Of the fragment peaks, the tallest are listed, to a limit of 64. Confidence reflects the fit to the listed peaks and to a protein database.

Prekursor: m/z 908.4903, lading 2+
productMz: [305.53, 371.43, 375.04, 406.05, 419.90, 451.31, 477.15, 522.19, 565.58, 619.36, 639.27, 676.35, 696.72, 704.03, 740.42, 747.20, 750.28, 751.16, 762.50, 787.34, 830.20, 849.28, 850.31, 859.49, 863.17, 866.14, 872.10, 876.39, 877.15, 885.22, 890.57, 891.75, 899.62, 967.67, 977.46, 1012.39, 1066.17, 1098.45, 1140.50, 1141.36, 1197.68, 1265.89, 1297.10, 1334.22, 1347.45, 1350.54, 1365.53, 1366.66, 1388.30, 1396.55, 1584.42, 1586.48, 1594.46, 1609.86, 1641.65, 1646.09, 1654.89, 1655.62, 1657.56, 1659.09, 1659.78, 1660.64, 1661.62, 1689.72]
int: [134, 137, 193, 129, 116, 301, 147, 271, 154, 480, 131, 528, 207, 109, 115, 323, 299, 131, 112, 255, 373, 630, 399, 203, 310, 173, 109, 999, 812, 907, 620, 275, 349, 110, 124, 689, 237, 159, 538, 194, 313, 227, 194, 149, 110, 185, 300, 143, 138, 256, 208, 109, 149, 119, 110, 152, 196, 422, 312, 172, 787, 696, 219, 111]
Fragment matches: y1 (451.31) | y2 (522.19) | y3 (619.36) | y4 (676.35) | y6 (967.67) | y11 (1396.55) | b2 (477.15) | b5 (750.28) | b6 (849.28) | b7 (1012.39) | b8 (1140.50) | b9 (1197.68) | b11 (1365.53) | y5-NH3 (787.34) | b11-H2O (1347.45) | p-H2O(2+) (899.62) | b5 13C (751.16) | b6 13C (850.31) | b8 13C (1141.36) | b11 13C (1366.66)
Proposed sequence: [TMTpro]-S[Formyl]GSGEVYQGPAK[TMTpro]
Confidence: 85%
Mods: a TMTpro tag on the N-terminus, formylation on S1 and a TMTpro tag on K12
Protein: Peroxisomal multifunctional enzyme type 2 (Hsd17b4, P51660)
Location: 669-680
Measured neutral mass: 1814.966 Da
Residues whose order the peaks leave open: S3-E5

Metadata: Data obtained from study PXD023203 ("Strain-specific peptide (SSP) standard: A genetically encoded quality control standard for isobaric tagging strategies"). This one is from Mus musculus. Sample details: material: liver; mixed channels: liver from 8 mouse strains (129S1/SvImJ, A/J, C57BL/6J, CAST/EiJ, NOD/ShiLtJ, NZO/HlLtJ, PWK/PhJ, WSB/EiJ). Protease for the digest: trypsin. The fragmentation method was CID, and the measurements were made on Orbitrap Eclipse. Fragments were measured at unit resolution, so match them within 0.5 m/z.